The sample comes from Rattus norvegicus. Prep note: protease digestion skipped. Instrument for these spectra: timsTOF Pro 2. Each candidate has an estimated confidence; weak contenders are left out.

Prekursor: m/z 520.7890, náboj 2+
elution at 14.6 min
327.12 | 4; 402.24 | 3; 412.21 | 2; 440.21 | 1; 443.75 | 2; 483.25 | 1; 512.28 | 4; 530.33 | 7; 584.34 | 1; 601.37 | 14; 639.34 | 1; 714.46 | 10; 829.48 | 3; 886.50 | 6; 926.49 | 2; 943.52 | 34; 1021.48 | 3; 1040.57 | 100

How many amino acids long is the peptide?
Number of residues: 10.

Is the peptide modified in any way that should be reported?
No modification to report.

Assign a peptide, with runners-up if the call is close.
PGGDLAKVQR
Chance of being right: 99%
Alternative assignments: -

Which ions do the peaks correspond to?
1040.57 precursor
943.52 y9
601.37 y5
714.46 y6
530.33 y4
886.50 y8
327.12 b4
512.28 precursor-NH3++
829.48 y7
402.24 y3
412.21 a5
443.75 y8++
926.49 y9-NH3
639.34 b7
440.21 b5
584.34 y5-NH3

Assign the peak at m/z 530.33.
The identity of the m/z 530.33 peak is y4: the last 4 residues (KVQR), charge 1+.

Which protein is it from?
Tubulin alpha-8 chain (Tuba8, Q6AY56), residues 364 to 373; it is shared, with other genes numbering 7.

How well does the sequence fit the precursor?
-13.4 ppm, based on a calculated m/z of 520.7960.

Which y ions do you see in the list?
y3, y4, y5, y6, y7, y8 and y9.